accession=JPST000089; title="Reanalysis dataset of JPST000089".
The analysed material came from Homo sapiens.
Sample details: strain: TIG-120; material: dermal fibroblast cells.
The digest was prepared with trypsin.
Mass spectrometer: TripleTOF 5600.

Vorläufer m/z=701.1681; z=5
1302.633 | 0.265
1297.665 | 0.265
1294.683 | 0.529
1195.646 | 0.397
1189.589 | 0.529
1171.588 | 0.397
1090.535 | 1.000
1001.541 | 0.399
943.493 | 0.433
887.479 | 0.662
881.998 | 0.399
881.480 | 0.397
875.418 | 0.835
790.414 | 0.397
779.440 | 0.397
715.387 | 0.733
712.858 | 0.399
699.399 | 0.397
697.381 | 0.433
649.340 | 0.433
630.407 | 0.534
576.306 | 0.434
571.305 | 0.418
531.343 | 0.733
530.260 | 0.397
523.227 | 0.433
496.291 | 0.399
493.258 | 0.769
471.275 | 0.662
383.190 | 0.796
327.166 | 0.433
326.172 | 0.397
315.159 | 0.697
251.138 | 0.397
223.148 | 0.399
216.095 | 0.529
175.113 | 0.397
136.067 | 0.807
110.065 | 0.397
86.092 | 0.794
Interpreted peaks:
715.39	y7+
875.42	y8+ +C(cam)
1189.59	y11+ +VNT
1302.63	y12+ +I
1171.59	y21++
493.26	b4+
1297.67	b12+
649.34	b12++
881.48	b16++
697.38	y7-H2O+
Hits:
1. HIQNPSAAELVHFLFGPLDLIVNTC(cam)SGPDIAR, possible, 60%
Measured neutral mass: 3500.804 Da